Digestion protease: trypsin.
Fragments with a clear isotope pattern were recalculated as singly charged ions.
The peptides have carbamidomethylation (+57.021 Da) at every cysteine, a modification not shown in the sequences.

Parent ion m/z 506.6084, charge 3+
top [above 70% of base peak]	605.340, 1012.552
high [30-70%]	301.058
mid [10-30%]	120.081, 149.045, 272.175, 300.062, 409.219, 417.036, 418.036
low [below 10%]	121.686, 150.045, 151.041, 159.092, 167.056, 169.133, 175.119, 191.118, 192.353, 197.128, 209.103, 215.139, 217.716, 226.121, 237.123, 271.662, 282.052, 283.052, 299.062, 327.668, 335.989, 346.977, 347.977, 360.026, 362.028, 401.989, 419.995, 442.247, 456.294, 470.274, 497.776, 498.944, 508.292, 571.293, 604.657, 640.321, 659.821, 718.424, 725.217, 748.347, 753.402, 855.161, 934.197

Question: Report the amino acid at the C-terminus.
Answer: It is arginine (R).

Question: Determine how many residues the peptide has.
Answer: 13 residues in total.

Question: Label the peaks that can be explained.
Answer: y1 175.119 | y3 409.219 | y4 508.292 | y5 605.340 | y6 718.424 | b4 442.247 | b5 571.293 | a2 272.175 | imm F 120.081 | imm W 159.092

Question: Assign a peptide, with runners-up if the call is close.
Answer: WIAAETQLPVSFR [very strong]

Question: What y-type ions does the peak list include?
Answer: y1, y3, y4, y5 and y6.

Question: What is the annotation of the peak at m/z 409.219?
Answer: Ion: y3. m/z: 409.219. Corresponds to the last 3 residues (SFR), charge 1+.

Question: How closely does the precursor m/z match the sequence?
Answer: Calculation gives m/z 506.6085, hence an error of -0.3 ppm.

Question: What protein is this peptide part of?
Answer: U5 small nuclear ribonucleoprotein 200 kDa helicase (LOC118278594, A0A9R0F426, Spodoptera frugiperda), residues 1280 to 1292; the same sequence is also encoded elsewhere (other genes: 4).